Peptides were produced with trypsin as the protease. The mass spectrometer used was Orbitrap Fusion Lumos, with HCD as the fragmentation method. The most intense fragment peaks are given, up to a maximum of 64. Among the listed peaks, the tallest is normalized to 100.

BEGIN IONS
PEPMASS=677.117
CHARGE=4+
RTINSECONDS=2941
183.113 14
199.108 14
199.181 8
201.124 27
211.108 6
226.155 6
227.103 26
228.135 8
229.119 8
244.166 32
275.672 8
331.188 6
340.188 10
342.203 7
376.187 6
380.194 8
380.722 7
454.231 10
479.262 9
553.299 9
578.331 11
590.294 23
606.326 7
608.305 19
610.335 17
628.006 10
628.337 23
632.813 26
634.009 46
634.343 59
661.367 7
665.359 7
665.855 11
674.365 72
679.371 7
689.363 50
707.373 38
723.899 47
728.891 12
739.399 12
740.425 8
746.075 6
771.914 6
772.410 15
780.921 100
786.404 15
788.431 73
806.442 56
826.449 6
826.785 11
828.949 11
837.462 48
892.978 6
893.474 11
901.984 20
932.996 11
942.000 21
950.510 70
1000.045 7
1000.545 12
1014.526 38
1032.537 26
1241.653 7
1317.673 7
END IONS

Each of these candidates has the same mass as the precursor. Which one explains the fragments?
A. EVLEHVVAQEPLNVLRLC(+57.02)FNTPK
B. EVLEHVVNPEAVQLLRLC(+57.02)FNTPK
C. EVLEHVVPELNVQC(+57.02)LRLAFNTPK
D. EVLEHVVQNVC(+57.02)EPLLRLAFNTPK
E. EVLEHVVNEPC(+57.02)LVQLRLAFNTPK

Final answer: C, EVLEHVVPELNVQC(+57.02)LRLAFNTPK. Matched b and y ions: 12 for A, 12 for B, 18 for C, 12 for D and 12 for E.

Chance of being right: 99%
Annotated peaks:
* 199.108 = internal TP
* 201.124 = a2
* 211.108 = b2-H2O
* 226.155 = y2-H2O
* 227.103 = internal PE
* 228.135 = internal LN
* 229.119 = b2
* 244.166 = y2
* 340.188 = internal PEL
* 342.203 = b3
* 380.194 = internal LEH
* 454.231 = internal PELN
* 479.262 = internal VLEH
* 553.299 = internal PELNV
* 590.294 = b5-H2O
* 606.326 = y5
* 608.305 = b5
* 610.335 = y10²⁺
* 634.009 = y16³⁺
* 634.343 = y16³⁺ isotope
* 665.359 = y11-H2O²⁺
* 665.855 = y11-NH3²⁺
* 674.365 = y11²⁺
* 689.363 = b6-H2O
* 707.373 = b6
* 723.899 = y12²⁺
* 771.914 = y13-H2O²⁺
* 772.410 = y13-NH3²⁺
* 780.921 = y13²⁺
* 788.431 = b7-H2O
* 806.442 = b7
* 826.449 = y21³⁺
* 826.785 = y21³⁺ isotope
* 828.949 = y14-NH3²⁺
* 837.462 = y14²⁺
* 892.978 = y15-H2O²⁺
* 893.474 = y15-NH3²⁺
* 901.984 = y15²⁺
* 942.000 = y16-NH3²⁺
* 950.510 = y16²⁺
* 1000.045 = y17²⁺
* 1000.545 = y17²⁺ isotope
* 1014.526 = b9-H2O
* 1032.537 = b9
* 1241.653 = b11-H2O